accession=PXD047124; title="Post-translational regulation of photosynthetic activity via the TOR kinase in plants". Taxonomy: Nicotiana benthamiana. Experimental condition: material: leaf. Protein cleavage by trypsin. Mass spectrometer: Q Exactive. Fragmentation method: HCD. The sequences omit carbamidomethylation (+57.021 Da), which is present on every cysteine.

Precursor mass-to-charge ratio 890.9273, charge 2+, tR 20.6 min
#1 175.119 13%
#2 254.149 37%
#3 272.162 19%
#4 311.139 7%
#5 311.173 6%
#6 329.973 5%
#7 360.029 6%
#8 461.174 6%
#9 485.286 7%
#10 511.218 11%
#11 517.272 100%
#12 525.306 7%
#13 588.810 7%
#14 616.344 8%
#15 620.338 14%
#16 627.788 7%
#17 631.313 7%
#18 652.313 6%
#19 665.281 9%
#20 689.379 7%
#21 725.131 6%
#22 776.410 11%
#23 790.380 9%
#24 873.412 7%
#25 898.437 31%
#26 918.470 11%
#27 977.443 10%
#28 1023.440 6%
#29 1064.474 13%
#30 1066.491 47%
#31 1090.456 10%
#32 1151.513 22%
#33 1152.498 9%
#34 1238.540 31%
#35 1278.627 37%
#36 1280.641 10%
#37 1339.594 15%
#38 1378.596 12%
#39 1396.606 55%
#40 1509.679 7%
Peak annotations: 175.119 is y1 | 517.272 is y5 | 616.344 is y6 | 977.443 is y9 | 1064.474 is y10 | 1151.513 is y11 | 1238.540 is y12 | 1339.594 is y13 | 1396.606 is y14 | 1509.679 is y15 | 272.162 is b3 | 1378.596 is y14-H2O | 254.149 is b3-H2O | 525.306 is b6-H2O | 311.173 is internal-NVP
Assignment: ASLIGTSSSSCNVPGSTR - secure, 99%
PTMs: only the fixed ones
Theoretical neutral mass: 1779.8421 Da
Precursor error: -1.2 ppm
Matched intensity: 55%
Residues whose order the peaks leave open: A1-L3, S10-N12, P14-T17